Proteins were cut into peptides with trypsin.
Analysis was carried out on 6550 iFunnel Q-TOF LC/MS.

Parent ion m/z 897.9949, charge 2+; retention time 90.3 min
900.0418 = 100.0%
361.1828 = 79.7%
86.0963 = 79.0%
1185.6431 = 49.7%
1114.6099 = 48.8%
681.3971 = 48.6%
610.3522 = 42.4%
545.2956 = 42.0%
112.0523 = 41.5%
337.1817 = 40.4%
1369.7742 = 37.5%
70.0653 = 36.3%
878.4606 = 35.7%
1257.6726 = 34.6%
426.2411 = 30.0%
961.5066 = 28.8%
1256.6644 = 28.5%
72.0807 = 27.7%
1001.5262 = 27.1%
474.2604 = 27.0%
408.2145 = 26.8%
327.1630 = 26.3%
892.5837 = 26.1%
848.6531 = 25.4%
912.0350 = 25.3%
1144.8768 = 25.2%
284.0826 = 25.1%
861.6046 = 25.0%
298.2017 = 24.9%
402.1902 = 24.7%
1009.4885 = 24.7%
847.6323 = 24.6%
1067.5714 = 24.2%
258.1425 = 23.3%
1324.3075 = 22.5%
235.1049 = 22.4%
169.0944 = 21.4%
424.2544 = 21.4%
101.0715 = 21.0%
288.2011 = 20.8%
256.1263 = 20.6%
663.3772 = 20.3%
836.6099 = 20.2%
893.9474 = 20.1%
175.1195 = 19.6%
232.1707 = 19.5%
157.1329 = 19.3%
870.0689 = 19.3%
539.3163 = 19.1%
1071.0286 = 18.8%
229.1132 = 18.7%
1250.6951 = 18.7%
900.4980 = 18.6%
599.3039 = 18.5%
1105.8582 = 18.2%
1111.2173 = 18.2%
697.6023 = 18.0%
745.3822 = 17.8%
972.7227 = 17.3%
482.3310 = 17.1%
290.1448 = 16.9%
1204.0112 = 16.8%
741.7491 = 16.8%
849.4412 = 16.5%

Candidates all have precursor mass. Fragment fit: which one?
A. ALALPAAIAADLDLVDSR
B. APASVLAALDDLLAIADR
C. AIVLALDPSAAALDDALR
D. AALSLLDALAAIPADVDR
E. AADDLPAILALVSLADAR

Option B.

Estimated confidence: 99%
Peak assignments:
70.0653: immonium P
72.0807: immonium V
86.0963: immonium L/I
169.0944: b2
175.1195: y1
256.1263: internal-PAS
258.1425: internal-ASV
290.1448: y2
327.1630: b4
361.1828: y3
426.2411: b5
474.2604: y4
539.3163: b6
545.2956: y5
610.3522: b7
663.3772: b8-H2O
681.3971: b8
1001.5262: y9
1114.6099: y10
1185.6431: y11
1250.6951: b13
1256.6644: y12
1257.6726: y12 isotope
1369.7742: y13